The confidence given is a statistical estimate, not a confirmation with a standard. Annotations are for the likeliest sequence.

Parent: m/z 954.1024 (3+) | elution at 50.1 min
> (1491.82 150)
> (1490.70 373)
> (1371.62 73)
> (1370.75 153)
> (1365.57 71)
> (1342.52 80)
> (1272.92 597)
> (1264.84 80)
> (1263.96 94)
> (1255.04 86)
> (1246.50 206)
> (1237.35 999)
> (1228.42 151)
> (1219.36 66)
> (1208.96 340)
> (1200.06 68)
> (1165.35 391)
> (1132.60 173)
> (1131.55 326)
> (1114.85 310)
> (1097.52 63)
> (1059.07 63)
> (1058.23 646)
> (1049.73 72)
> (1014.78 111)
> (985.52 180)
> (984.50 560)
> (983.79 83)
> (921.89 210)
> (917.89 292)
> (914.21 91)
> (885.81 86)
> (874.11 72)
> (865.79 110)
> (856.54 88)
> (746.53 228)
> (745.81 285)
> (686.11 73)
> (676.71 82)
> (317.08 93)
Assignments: 984.50 y9, 1131.55 y10 +F, 1246.50 y11 +D, 1490.70 y13 +PF, 745.81 y13^2, 914.21 y16^2 +HAQ, 1014.78 y18^2 +NS, 1058.23 y19^2 +S, 1114.85 y20^2 +I, 1165.35 y21^2 +T, 1208.96 y22^2 +S, 1237.35 y23^2 +G, 1272.92 y24^2 +A, 1365.57 y26^2 +GQ, 317.08 b3 +MGQ, 1370.75 b14, 686.11 b14^2, 865.79 b17^2 +PFD, 856.54 b17-H2O^2, 676.71 y18^3 or b14-H2O^2, 1263.96 y24-H2O^2 or y24-NH3^2, 985.52 y9 isotope, 1132.60 y10 isotope, 1371.62 b14 isotope, 1491.82 y13 isotope
Best match: MGQAGSTISNSHAQPFDFPDD(-18.01)SQNAKK - less likely, 30%; MGQAGSTISNSHAQPFDFPD(-18.01)DSQNAKK - less likely, 30%; MGQAGSTISNSHAQPFDFPDDS(-18.01)QNAKK - less likely, 20%
From protein: Gap junction alpha-1 protein (Gja1, P23242)

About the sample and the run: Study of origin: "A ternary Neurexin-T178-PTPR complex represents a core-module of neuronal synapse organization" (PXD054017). The study covers Mus musculus and Rattus norvegicus. The sample: material: brain membrane fraction; treatment: affinity purification with anti-NXPH3; method: Orbitrap Elite, CID top10. Protein digestion was performed with trypsin. Peptide fragmentation: CID. Fragment masses are of low resolution, good to about 0.5 m/z.